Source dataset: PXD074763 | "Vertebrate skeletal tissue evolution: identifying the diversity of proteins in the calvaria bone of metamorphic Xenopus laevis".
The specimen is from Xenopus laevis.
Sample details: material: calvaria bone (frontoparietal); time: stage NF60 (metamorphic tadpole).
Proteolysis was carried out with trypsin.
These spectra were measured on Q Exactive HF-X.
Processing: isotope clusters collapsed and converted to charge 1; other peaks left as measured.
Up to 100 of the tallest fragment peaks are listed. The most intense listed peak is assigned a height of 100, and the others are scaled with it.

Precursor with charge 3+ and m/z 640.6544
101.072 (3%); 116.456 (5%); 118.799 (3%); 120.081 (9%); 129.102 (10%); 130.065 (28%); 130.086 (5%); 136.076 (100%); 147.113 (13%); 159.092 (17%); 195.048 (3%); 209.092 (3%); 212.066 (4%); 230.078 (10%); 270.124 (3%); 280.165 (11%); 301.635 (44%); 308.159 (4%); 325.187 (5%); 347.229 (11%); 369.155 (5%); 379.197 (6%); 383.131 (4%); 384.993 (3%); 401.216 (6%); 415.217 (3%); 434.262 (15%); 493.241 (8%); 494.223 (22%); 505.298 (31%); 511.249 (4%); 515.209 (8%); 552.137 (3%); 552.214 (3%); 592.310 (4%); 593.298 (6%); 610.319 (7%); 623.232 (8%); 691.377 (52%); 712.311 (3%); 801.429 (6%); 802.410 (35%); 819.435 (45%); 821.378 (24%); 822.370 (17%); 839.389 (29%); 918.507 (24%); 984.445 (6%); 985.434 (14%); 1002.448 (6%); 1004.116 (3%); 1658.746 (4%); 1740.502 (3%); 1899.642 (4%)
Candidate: QPVADVNDYVQWASSLK (0.99)
Elemental formula: C86H130N22O28; Precursor error: -0.6 ppm; Backbone bonds with an ion: 11 of 16
Peak identities:
147.113,y1
347.229,y3
434.262,y4
505.298,y5
691.377,y6
819.435,y7
918.507,y8
325.187,b3
511.249,b5
610.319,b6
839.389,b8
1002.448,b9
129.102,y1-H2O
130.086,y1-NH3
801.429,y7-H2O
802.410,y7-NH3
401.216,y7-H2O++
209.092,b2-NH3
308.159,b3-NH3
379.197,b4-NH3
493.241,b5-H2O
494.223,b5-NH3
592.310,b6-H2O
593.298,b6-NH3
821.378,b8-H2O
822.370,b8-NH3
984.445,b9-H2O
985.434,b9-NH3
101.072,a1
230.078,internal-ND
136.076,imm(Y)
159.092,imm(W)